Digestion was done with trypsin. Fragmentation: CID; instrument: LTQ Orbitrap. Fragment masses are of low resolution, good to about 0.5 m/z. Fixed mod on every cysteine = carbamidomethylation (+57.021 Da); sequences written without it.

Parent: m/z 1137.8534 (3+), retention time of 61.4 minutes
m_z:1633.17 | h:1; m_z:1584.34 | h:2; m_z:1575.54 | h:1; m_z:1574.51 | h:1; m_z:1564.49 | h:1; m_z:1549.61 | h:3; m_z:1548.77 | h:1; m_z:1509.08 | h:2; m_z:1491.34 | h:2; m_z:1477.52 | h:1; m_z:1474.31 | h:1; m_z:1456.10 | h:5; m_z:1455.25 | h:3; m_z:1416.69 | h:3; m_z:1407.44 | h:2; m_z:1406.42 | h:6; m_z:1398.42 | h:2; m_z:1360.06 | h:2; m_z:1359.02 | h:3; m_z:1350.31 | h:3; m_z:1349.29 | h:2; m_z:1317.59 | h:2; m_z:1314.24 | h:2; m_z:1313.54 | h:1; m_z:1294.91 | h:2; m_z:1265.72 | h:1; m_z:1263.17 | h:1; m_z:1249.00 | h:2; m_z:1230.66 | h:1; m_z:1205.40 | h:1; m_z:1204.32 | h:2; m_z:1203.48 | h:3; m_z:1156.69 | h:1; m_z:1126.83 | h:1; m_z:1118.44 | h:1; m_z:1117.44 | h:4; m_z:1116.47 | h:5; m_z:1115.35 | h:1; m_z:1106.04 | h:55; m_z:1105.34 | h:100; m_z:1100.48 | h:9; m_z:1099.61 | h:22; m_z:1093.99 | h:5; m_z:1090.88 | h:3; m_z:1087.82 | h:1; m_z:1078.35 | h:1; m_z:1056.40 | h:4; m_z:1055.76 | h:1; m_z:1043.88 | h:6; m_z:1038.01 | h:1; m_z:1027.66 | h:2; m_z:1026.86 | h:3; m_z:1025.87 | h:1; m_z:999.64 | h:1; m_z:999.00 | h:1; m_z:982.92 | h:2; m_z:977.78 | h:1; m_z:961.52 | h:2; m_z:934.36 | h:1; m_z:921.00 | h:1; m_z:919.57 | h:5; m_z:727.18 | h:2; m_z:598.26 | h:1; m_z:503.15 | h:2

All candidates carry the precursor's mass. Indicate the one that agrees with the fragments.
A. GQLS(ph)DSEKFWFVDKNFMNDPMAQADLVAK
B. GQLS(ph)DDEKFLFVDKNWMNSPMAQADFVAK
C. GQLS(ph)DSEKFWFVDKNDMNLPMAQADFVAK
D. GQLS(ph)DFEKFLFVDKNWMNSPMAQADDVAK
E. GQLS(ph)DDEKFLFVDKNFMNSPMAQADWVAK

Candidate E. Matched b and y ions: 4 for A, 11 for B, 4 for C, 2 for D and 15 for E.

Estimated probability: 0.98
Ion assignments:
mz,ion
503.15,y(4)
1116.47,y(10)
1203.48,y(11)
1317.59,y(12)
919.57,y(16)²⁺
1455.25,b(25)²⁺
1090.88,y(19)-H2O²⁺
1099.61,b(19)-H3PO4²⁺
1249.00,b(22)-H3PO4²⁺
1406.42,b(25)-H3PO4²⁺
1584.34,b(28)-H3PO4²⁺
1105.34,p-H3PO4³⁺
1117.44,y(10) M+1
1204.32,y(11) M+1